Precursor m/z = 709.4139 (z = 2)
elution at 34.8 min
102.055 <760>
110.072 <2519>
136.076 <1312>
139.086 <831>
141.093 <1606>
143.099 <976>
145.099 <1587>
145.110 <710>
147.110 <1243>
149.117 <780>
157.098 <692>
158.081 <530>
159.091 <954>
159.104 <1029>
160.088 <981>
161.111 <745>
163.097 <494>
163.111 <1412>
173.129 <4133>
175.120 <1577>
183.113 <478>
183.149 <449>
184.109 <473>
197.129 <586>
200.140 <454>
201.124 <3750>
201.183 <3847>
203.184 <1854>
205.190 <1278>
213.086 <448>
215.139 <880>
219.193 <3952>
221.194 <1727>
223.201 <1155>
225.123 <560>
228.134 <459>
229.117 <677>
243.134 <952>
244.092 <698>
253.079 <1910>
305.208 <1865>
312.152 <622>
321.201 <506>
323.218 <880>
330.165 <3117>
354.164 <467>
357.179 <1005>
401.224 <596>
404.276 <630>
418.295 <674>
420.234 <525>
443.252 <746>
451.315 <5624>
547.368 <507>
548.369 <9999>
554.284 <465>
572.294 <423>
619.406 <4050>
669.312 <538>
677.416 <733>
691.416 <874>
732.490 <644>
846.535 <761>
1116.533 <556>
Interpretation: TVELENIAPK[iTRAQ8plex]
Conf.: 0.99
Competing matches: none found
PTMs: an iTRAQ 8-plex tag on K10 | Formula: C56[13C]7H108N15[15N]O20 | Theoretical neutral mass: 1416.8131 Da | Precursor mass error: +0.1 ppm | Share of listed intensity explained: 46% | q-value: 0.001 | Organism: Penaeus vannamei | Observed mass: 1416.813 Da | Residues the ladder does not order: T1-V2
Assigned peaks:
102.055	imm(E)
173.129	a2
183.113	b2-18
200.140	int(NI-28)
201.124	b2
215.139	int(EL-28)
225.123	int(EL-18)
228.134	int(NI)
229.117	int(VE)
243.134	int(EL)
244.092	int(EN)
312.152	b3-18
330.165	b3
443.252	b4
451.315	y1
548.369	y2
554.284	b5-18
572.294	b5
619.406	y3
669.312	b6-17
732.490	y4
846.535	y5

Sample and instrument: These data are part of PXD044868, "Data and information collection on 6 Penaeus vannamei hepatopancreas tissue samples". The sample under study is from Penaeus vannamei. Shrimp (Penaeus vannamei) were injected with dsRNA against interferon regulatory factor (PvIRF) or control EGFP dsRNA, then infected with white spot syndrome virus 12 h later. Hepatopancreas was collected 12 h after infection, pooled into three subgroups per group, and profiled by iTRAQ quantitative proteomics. The sample: material: hepatopancreas; treatment: white spot syndrome virus infection; time: 12 h post infection. Digestion was done with trypsin. The instrument was Q Exactive HF.